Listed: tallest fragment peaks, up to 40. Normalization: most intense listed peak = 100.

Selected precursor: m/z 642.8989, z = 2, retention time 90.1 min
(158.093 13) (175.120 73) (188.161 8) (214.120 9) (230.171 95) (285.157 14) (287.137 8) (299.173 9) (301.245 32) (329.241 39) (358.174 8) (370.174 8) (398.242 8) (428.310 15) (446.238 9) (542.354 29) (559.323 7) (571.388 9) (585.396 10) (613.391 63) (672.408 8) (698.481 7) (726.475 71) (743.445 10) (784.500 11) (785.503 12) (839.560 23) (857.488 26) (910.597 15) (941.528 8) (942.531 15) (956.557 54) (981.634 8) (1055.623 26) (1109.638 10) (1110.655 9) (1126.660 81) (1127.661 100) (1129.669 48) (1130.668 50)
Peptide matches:
* [+229.1629]-VVNALIAAER [99%]
Calculated mass: 1283.7764 Da
Bond coverage: 9 of 9
Source protein: Flotillin-like protein FloA (floA, B8FYJ9)
Taxon: Desulfitobacterium hafniense
Neutral mass: 1283.783 Da
Order not shown by the fragments: none
Explained peaks:
- 230.171: intact tag
- 175.120: y1
- 726.475: b5
- 613.391: b4
- 956.557: y9
- 329.241: b1
- 301.245: a1
- 542.354: b3
- 857.488: y8
- 839.560: b6
- 910.597: b7
- 428.310: b2
- 285.157: int VNA
- 158.093: y1-NH3
- 585.396: a4
- 743.445: y7
- 446.238: y4
- 299.173: int NAL
- 214.120: int VN
- 672.408: y6
- 981.634: b8
- 358.174: y3-NH3
- 398.242: int VNAL
- 287.137: y2-NH3
- 698.481: a5
- 559.323: y5

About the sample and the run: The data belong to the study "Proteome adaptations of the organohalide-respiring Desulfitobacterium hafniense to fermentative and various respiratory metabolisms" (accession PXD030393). Sampled organism(s): Desulfitobacterium hafniense DCB-2. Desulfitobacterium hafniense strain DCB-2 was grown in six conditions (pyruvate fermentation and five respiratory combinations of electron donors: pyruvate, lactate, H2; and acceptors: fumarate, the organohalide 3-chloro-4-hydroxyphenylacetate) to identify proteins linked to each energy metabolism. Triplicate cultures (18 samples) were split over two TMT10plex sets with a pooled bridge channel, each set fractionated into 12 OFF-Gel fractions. Sample conditions: strain: DCB-2; material: cells; extract: OFF-Gel peptide fraction; fraction: 06. The peptides result from digestion with trypsin. Acquisition: HCD on Orbitrap Fusion Lumos.